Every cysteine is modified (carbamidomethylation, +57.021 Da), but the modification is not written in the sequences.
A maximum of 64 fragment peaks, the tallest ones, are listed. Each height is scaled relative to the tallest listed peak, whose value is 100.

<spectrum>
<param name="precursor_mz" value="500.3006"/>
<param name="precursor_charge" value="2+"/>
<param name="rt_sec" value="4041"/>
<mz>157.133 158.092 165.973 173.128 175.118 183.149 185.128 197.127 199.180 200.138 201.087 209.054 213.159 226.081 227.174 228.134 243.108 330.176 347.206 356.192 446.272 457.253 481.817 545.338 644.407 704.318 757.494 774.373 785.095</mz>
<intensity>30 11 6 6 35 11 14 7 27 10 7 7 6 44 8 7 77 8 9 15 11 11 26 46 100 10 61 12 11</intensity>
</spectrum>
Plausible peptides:
1. NQIVVVATR: 0.99
Molecular formula: C43H78N14O13 | Precursor mass error: -0.6 ppm | Share of listed intensity explained: 67% | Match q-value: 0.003 | Measured neutral mass: 998.587 Da
Annotation: y1 at 175.118, y3 at 347.206, y4 at 446.272, y5 at 545.338, y6 at 644.407, y7 at 757.494, b2 at 243.108, b3 at 356.192, y1-NH3 at 158.092, y3-NH3 at 330.176, b2-NH3 at 226.081, internal IV at 213.159

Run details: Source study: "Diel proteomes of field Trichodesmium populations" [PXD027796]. Recorded for this sample: organism: Trichodesmium; material: colonies of mixed morphology; setting: open ocean surface, subtropical Atlantic; extract: SDS protein extract, tryptic digest. Digestion protease: trypsin. Which instrument? Q Exactive HF.